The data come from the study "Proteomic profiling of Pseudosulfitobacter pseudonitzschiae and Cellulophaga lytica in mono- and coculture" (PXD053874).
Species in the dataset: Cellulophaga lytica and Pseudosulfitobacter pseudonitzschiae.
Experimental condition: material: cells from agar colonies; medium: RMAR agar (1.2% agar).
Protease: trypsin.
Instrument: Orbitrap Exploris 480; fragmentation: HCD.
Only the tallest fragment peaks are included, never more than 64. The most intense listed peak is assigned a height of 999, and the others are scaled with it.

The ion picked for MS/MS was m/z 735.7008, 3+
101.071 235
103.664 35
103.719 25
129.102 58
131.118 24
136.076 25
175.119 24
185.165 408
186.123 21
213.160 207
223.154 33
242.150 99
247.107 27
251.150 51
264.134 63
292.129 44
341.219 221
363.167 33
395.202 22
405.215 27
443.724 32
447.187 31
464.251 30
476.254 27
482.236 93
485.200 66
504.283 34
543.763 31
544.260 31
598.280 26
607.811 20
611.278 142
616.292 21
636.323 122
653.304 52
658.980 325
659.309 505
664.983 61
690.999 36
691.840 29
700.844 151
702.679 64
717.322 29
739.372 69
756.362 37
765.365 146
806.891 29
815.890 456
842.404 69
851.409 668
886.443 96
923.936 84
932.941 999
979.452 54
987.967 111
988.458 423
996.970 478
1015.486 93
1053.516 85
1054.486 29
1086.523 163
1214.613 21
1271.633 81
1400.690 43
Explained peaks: 932.941 is y16++; 851.409 is y15++; 996.970 is y17++; 815.890 is y14++; 988.458 is y17-NH3++; 185.165 is a2; 101.071 is immonium Q; 341.219 is b3; 213.160 is b2; 1086.523 is y9; 700.844 is y12++; 765.365 is y13++; 611.278 is y5; 636.323 is y11++; 987.967 is y17-H2O++; 242.150 is internal LQ; 886.443 is y7; 482.236 is y4; 1015.486 is y8; 1053.516 is y18++; 923.936 is y16-H2O++; 1271.633 is y11; 842.404 is y15-H2O++; 739.372 is y6; 702.679 is y18+++; 264.134 is internal QY-CO; 664.983 is y17+++; 292.129 is internal QY; 1400.690 is y12; 756.362 is y13-H2O++; 504.283 is b4; 363.167 is internal QYA; 443.724 is y7++; 544.260 is y9++ isotope; 543.763 is y9++; 691.840 is y12-H2O++; 806.891 is y14-H2O++; 476.254 is internal LQYA; 405.215 is internal LQY; 136.076 is immonium Y; 175.119 is y1; 395.202 is y3; 186.123 is internal GK; 1214.613 is y10; 607.811 is y10++
Peptide call: VLQYATEEGKAEFKESYGR
Certainty: 0.99
Mods: none
Formula: C98H149N25O33
Monoisotopic mass: 2204.0750 Da
Bonds covered: 17 of 18
Protein match: Helicase HerA-like C-terminal domain-containing protein (Celly_2192, F0RF38)
Residues: 180-198
Species: Cellulophaga lytica
Residues whose order the peaks leave open: Y17-G18